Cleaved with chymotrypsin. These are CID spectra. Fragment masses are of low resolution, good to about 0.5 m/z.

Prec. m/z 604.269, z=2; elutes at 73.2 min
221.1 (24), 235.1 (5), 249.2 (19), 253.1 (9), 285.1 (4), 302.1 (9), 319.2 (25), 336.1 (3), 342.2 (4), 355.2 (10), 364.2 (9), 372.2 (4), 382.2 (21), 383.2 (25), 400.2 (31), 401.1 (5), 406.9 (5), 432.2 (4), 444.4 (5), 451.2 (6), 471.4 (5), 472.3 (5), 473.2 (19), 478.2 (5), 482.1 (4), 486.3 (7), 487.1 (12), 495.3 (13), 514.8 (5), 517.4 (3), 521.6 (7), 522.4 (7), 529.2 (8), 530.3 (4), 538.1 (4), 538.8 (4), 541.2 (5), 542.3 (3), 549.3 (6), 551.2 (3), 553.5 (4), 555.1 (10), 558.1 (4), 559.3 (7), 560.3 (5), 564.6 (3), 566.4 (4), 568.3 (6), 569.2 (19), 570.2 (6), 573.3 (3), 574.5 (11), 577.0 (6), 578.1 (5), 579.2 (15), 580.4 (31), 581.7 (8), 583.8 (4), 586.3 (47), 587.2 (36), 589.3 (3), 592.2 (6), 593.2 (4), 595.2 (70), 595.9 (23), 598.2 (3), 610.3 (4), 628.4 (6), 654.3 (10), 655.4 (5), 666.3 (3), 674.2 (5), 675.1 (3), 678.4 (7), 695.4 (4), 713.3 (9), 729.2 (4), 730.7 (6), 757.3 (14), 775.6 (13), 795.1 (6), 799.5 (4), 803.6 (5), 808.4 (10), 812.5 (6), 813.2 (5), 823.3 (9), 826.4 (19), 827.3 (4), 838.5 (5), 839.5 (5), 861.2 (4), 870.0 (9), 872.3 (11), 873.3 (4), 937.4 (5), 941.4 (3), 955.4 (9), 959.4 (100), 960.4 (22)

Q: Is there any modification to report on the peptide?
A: No, nothing to report.

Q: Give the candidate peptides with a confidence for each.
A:
#1 TFSDFDIEPH (confidence 0.99)

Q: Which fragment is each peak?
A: 253.1 y(2) | 382.2 y(3) | 495.3 y(4) | 610.3 y(5) | 757.3 y(6) | 872.3 y(7) | 959.4 y(8) | 249.2 b(2) | 336.1 b(3) | 451.2 b(4) | 713.3 b(6) | 826.4 b(7) | 955.4 b(8) | 235.1 y(2)-H2O | 364.2 y(3)-H2O | 941.4 y(8)-H2O | 695.4 b(6)-H2O | 808.4 b(7)-H2O | 937.4 b(8)-H2O | 221.1 a(2) | 595.2 precursor-H2O^2 | 827.3 b(7) M+1 | 873.3 y(7) M+1 | 960.4 y(8) M+1